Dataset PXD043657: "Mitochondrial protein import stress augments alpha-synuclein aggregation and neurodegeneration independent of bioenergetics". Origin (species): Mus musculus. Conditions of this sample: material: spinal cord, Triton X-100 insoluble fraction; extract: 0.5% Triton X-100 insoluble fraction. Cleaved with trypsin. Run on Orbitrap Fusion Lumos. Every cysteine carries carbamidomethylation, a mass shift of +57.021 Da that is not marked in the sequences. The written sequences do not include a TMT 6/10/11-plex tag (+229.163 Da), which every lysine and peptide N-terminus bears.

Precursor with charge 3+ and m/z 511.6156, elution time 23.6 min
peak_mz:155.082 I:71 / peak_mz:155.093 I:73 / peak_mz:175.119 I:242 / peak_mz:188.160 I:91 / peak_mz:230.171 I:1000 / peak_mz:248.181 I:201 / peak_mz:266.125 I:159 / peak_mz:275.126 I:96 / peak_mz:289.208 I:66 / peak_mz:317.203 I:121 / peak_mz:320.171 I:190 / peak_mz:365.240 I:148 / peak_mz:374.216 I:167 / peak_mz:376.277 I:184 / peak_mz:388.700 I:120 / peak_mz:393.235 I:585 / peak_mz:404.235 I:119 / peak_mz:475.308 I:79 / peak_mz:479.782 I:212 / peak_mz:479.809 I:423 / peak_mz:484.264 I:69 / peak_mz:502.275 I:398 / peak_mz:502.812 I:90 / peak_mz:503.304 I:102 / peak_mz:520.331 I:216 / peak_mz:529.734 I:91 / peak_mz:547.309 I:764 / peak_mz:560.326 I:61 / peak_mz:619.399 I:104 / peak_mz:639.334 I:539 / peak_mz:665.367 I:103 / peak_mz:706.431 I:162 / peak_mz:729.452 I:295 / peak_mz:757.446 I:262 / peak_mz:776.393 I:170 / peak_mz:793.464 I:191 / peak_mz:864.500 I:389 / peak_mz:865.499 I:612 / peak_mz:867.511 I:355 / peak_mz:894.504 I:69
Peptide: YPGPLHHQAQR - 99%
Modifications: only the fixed ones; Formula: C66[13C]4H106N21[15N]O17; Theoretical neutral mass: 1531.8211 Da; Explained intensity: 53%; Protein match: ELAV-like protein 4 (Elavl4, Q61701); Location: 238-248
Assignments: {"175.119": "y1", "230.171": "cleaved tag", "320.171": "y5++", "365.240": "a1", "374.216": "y3", "388.700": "y6++", "393.235": "b1", "484.264": "y4-H2O", "502.275": "y4", "547.309": "b3", "639.334": "y5", "729.452": "a5", "757.446": "b5", "776.393": "y6", "894.504": "b6"}